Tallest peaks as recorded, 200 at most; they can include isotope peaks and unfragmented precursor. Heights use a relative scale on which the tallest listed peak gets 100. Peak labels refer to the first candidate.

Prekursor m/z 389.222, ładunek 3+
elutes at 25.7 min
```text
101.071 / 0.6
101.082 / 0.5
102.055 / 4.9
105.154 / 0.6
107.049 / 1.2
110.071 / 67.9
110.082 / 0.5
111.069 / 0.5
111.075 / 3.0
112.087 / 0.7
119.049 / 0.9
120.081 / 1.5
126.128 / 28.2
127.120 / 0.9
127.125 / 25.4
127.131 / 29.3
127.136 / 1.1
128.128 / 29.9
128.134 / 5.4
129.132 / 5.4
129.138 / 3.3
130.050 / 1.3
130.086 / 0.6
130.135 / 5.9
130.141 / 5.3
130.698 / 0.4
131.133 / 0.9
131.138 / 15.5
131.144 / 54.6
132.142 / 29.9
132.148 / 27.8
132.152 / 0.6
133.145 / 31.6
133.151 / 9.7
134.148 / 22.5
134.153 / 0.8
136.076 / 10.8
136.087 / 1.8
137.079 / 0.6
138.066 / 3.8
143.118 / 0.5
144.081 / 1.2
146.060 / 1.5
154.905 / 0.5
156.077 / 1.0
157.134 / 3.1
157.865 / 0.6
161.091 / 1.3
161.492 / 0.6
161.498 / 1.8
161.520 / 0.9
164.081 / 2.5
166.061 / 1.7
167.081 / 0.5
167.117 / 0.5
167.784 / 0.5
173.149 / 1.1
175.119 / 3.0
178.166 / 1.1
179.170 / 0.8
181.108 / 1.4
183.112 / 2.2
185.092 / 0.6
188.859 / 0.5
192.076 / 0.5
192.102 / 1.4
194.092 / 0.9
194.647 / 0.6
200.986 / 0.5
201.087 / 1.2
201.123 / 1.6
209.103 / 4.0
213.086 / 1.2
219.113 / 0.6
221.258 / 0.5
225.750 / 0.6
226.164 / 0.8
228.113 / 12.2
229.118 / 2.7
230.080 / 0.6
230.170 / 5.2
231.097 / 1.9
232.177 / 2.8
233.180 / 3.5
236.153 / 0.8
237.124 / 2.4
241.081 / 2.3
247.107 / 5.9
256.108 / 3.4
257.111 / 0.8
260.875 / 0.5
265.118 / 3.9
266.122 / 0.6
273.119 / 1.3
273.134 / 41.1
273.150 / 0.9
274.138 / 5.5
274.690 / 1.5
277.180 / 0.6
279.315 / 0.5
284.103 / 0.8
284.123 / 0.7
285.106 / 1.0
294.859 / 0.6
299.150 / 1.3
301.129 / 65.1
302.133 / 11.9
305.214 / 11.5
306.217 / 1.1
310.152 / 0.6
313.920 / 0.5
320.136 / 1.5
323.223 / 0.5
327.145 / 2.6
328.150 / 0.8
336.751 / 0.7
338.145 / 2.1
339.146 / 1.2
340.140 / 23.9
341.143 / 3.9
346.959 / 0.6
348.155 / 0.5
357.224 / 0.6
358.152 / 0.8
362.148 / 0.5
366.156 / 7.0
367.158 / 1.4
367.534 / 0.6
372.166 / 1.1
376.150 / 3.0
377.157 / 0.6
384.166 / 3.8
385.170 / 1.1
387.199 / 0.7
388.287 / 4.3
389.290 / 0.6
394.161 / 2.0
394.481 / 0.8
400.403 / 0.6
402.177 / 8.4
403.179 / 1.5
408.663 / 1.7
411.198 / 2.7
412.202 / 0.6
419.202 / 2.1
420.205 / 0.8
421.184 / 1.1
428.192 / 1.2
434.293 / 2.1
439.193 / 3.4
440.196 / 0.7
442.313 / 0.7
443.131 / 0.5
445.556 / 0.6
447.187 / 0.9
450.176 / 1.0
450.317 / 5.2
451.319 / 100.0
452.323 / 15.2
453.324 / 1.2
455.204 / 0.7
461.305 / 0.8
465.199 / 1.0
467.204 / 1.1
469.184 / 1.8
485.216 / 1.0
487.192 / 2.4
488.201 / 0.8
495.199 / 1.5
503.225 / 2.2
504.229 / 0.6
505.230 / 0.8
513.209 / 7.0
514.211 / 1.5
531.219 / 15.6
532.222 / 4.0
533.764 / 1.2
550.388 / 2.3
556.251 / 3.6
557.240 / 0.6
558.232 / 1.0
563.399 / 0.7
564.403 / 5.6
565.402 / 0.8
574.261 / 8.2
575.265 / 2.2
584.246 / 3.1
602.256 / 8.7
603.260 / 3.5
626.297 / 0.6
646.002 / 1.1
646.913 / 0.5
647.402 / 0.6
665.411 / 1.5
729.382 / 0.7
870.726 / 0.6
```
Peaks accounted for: {"451.32": "y1", "226.16": "y1(2+)", "564.40": "y2", "301.13": "b2", "402.18": "b3", "531.22": "b4", "602.26": "b5", "434.29": "y1-NH3", "384.17": "b3-H2O", "513.21": "b4-H2O", "584.25": "b5-H2O", "273.13": "a2", "503.23": "a4", "574.26": "a5", "201.09": "int(EA)", "213.09": "int(TE-H2O)", "231.10": "int(TE)", "237.12": "int(YT-CO)", "247.11": "int(YT-H2O)", "265.12": "int(YT)", "284.12": "int(TEA-H2O)", "302.13": "int(TEA)", "376.15": "int(YTE-H2O)", "394.16": "int(YTE)", "465.20": "int(YTEA)", "102.06": "E immonium", "110.07": "H immonium", "136.08": "Y immonium", "305.21": "tag ion", "126.13": "reporter", "127.12": "reporter", "127.13": "reporter", "127.13": "reporter", "127.14": "reporter", "128.13": "reporter", "128.13": "reporter", "129.13": "reporter", "129.14": "reporter", "130.14": "reporter", "130.14": "reporter", "131.13": "reporter", "131.14": "reporter", "131.14": "reporter", "132.14": "reporter", "132.15": "reporter", "132.15": "reporter", "133.15": "reporter", "133.15": "reporter", "134.15": "reporter", "134.15": "reporter", "111.08": "H immonium M+1", "137.08": "Y immonium M+1", "266.12": "int(YT) M+1", "274.14": "a2 M+1", "306.22": "tag ion M+1", "377.16": "int(YTE-H2O) M+1", "385.17": "b3-H2O M+1", "403.18": "b3 M+1", "452.32": "y1 M+1", "453.32": "y1 M+2", "504.23": "a4 M+1", "514.21": "b4-H2O M+1", "532.22": "b4 M+1", "565.40": "y2 M+1", "575.27": "a5 M+1", "603.26": "b5 M+1"}
Putative IDs:
- HYTEAIK(+304.21) | 0.95
Chemical formula: C47[13C]7H85N11[15N]2O15
Calculated monoisotopic mass: 1164.6464 Da
Explained intensity: 79%
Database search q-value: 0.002
From protein: Stress-induced-phosphoprotein 1 (STIP1, P31948)
Precursor neutral mass: 1164.644 Da

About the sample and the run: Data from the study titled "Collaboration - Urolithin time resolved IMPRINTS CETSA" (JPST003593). The sample analysed here came from Homo sapiens. Sample details: strain: HEK293; material: cells; fraction: 2. The digest was prepared with trypsin. Fragmentation: HCD; instrument: Q Exactive.